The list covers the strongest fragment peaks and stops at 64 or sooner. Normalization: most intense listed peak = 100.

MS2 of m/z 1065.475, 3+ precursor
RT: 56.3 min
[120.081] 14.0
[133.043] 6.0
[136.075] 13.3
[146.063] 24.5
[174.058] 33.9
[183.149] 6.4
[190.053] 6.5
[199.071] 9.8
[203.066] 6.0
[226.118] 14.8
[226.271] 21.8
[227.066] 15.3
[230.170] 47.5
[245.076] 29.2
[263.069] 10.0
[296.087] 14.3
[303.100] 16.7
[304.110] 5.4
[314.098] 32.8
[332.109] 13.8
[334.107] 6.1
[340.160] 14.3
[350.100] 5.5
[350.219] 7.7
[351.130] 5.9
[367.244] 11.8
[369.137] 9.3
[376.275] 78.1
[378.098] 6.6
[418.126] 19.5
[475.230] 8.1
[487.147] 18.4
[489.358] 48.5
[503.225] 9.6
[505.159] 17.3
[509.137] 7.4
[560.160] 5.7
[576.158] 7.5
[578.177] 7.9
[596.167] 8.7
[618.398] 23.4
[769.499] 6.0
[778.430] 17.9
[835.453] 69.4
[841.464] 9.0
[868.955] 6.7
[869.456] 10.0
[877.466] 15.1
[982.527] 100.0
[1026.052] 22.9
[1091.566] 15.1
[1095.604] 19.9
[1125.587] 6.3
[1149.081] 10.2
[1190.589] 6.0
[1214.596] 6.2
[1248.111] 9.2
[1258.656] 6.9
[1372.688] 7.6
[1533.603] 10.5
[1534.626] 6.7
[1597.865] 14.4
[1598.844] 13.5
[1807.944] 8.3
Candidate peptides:
#1 [Acetyl]-MEDSM[Oxidation]DMDMSPLRPQNYLFGC[Carbamidomethyl]ELK[TMT6plex] | medium
#2 [Acetyl]-MEDSMDM[Oxidation]DMSPLRPQNYLFGC[Carbamidomethyl]ELK[TMT6plex] | very low
The site of the modification is ambiguous.
Protein match: Nucleophosmin (NPM1, P06748) | Taxon: Homo sapiens | Measured neutral mass: 3193.403 Da
Assigned peaks (first sequence):
- F immonium, 120.08
- C(cam) immonium, 133.04
- Y immonium, 136.08
- a1, 146.06
- b1, 174.06
- int DS, 203.07
- int PQ, 226.12
- int ED-H2O, 227.07
- whole tag, 230.17
- int ED, 245.08
- int M[Oxidation]D, 263.07
- b2, 303.10
- int EDS-H2O, 314.10
- int EDS, 332.11
- int DMS, 334.11
- int PQN, 340.16
- int DSM[Oxidation], 350.10
- int PLR, 367.24
- y1, 376.28
- b3, 418.13
- b4-H2O, 487.15
- y2, 489.36
- int PQNY, 503.23
- b4, 505.16
- int M[Oxidation]DMD, 509.14
- y3, 618.40
- y4, 778.43
- y5, 835.45
- y12-NH3^2, 868.96
- y12-NH3^2+i, 869.46
- y12^2, 877.47
- y6, 982.53
- y15^2, 1026.05
- y16^2, 1091.57
- y7, 1095.60
- y17^2, 1149.08
- y18^2, 1214.60
- y8, 1258.66
- b13-CH4SO, 1533.60

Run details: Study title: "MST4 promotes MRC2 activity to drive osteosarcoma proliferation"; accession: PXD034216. Organism: Homo sapiens. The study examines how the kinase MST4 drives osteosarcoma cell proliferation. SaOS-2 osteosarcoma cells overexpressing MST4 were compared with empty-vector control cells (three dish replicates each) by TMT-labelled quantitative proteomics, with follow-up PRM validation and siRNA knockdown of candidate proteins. Sample details: strain: SaOS-2; material: osteosarcoma cells; tmt mix: MST4 overexpression and empty vector control, three replicates each. Proteins were subjected to digestion with trypsin. The peptide ions were fragmented by HCD; the mass spectrometer was Orbitrap Fusion.